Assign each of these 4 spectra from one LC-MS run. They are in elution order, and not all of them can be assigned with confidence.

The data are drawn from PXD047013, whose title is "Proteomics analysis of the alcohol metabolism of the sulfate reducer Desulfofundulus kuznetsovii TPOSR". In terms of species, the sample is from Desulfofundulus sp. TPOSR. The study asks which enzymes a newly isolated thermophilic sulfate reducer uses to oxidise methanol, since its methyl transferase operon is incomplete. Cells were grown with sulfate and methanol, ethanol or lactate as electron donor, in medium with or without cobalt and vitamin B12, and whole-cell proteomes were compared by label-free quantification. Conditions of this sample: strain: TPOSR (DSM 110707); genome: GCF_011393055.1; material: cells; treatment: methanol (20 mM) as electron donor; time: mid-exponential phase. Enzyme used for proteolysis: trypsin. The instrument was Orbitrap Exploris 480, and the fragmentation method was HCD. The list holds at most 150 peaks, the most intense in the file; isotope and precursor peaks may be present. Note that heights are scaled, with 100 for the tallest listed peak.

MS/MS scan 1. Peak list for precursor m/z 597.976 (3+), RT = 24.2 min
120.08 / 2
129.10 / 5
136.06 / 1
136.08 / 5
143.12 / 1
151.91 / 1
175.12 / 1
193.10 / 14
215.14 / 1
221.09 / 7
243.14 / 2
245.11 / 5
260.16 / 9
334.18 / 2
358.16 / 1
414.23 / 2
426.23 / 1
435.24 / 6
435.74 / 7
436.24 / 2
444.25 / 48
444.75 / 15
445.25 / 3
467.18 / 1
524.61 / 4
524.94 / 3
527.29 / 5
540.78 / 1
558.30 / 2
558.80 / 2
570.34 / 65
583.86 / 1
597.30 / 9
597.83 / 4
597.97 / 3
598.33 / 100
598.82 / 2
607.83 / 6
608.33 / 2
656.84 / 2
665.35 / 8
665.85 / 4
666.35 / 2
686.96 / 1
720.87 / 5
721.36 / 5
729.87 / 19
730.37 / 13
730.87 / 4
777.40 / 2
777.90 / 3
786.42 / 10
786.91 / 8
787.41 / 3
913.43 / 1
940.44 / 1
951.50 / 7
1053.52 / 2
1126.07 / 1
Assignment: GYIEDVIDPRDTRSR
Match probability: 99%
Monoisotopic mass: 1790.8911 Da
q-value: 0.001
Source protein: Propionyl-CoA carboxylase beta chain (SAMN02745219_00417, A0A1M6BJH0)
Matched peaks: 136.08 is imm Y, 175.12 is y1+, 193.10 is a2+, 215.14 is IE-CO internal, 221.09 is b2+, 243.14 is IE internal, 260.16 is y4++, 334.18 is b3+, 358.16 is IED internal, 435.24 is y7-H2O++, 435.74 is y7-NH3++, 436.24 is y7-NH3++ iso1, 444.25 is y7++, 444.75 is y7++ iso1, 445.25 is y7++ iso2, 524.61 is y13+++, 524.94 is y13+++ iso1, 558.30 is y9++, 597.97 is prec+++, 607.83 is y10++, 608.33 is y10++ iso1, 656.84 is y11-NH3++, 665.35 is y11++, 720.87 is y12-H2O++, 721.36 is y12-NH3++, 729.87 is y12++, 730.37 is y12++ iso1, 730.87 is y12++ iso2, 777.40 is y13-H2O++, 777.90 is y13-NH3++, 786.42 is y13++

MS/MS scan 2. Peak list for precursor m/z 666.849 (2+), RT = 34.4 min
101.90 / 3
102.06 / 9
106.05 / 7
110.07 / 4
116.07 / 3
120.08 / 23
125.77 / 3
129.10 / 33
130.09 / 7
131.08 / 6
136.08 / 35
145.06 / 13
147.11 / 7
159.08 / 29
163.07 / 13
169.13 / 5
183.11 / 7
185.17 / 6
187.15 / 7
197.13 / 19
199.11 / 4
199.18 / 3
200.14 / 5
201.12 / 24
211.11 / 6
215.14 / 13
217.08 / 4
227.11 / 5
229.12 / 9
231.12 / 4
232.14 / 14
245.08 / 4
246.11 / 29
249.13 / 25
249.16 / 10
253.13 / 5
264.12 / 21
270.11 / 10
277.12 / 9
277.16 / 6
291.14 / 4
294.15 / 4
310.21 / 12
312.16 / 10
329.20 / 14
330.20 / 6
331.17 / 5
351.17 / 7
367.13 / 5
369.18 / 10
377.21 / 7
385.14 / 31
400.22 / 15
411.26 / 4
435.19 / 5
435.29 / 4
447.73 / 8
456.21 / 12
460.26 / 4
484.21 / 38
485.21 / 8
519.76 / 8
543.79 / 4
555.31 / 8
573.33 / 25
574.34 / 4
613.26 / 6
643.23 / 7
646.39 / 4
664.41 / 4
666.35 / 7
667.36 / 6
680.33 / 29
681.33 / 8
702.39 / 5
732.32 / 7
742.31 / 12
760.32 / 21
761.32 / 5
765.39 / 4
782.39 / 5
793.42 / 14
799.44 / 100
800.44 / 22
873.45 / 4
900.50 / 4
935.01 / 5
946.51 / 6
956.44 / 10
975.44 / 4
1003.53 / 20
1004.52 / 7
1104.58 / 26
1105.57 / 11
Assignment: EVTGFPEILDGR
Match probability: 99%
Monoisotopic mass: 1331.6721 Da
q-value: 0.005
Matched peaks: 102.06 is a1+, 120.08 is imm F, 201.12 is a2+, 211.11 is b2-H2O+, 229.12 is b2+, 232.14 is y2+, 312.16 is b3-H2O+, 369.18 is b4-H2O+, 400.22 is y7++, 460.26 is y4+, 543.79 is y10-H2O++, 702.39 is y6+, 799.44 is y7+, 800.44 is y7+ iso1, 873.45 is b8+, 946.51 is y8+, 1003.53 is y9+, 1104.58 is y10+, 1105.57 is y10+ iso1

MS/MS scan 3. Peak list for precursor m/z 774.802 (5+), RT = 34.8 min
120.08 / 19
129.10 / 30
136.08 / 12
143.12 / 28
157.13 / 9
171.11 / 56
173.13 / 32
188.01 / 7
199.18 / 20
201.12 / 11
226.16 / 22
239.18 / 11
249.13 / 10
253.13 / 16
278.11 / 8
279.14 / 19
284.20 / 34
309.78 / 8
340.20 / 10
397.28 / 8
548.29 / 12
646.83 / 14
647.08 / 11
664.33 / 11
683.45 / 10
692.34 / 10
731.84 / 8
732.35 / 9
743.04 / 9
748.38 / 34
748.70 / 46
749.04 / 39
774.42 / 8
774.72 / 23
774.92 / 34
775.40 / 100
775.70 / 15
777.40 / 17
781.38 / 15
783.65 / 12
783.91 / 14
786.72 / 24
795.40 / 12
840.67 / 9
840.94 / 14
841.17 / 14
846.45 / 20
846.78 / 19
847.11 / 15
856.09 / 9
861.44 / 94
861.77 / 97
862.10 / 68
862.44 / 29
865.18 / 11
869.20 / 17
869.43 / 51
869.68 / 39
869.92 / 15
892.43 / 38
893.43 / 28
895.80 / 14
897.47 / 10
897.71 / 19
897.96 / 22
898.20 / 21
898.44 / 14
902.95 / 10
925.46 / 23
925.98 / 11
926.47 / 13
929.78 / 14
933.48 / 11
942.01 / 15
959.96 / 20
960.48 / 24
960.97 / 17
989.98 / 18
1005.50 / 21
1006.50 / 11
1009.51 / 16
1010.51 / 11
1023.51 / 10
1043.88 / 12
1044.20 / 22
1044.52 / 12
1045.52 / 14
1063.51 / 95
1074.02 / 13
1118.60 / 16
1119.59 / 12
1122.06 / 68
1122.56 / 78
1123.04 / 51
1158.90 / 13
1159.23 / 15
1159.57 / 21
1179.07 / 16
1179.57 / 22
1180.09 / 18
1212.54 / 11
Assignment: VALLDGTAPHVVDPKNPGAVDEIVHLGDHWNEEGLR
Match probability: 90%
Monoisotopic mass: 3868.9496 Da
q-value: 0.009
Source protein: Uncharacterized protein (SAMN02745219_02629, A0A1M6JJZ0)
Matched peaks: 143.12 is a2+, 171.11 is b2+, 284.20 is b3+, 340.20 is PKN internal, 397.28 is b4+, 548.29 is PHVVD internal, 731.84 is y12++, 732.35 is y12++ iso1, 748.38 is y20+++, 781.38 is y13++, 861.44 is y23+++, 861.77 is y23+++ iso1, 862.10 is y23+++ iso2, 862.44 is y23+++ iso3, 959.96 is y16++, 1009.51 is y17++, 1043.88 is y28+++, 1122.06 is y20++, 1122.56 is y20++ iso1, 1179.07 is y21++, 1179.57 is y21++ iso1, 1212.54 is y10+

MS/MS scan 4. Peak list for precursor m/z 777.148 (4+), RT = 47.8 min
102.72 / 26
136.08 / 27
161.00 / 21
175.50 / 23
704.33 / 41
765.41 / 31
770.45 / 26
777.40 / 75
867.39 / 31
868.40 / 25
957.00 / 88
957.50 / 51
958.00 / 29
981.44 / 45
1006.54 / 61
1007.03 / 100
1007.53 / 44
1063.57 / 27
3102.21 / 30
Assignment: M(ox)TPEREKEILERLAEAVLNYDEDAVR
Match probability: 60%
Matched peaks: 136.08 is imm Y, 704.33 is y6+, 867.39 is y7+, 868.40 is y7+ iso1, 957.00 is b16++, 957.50 is b16++ iso1, 958.00 is b16++ iso2, 981.44 is y8+, 1006.54 is b17++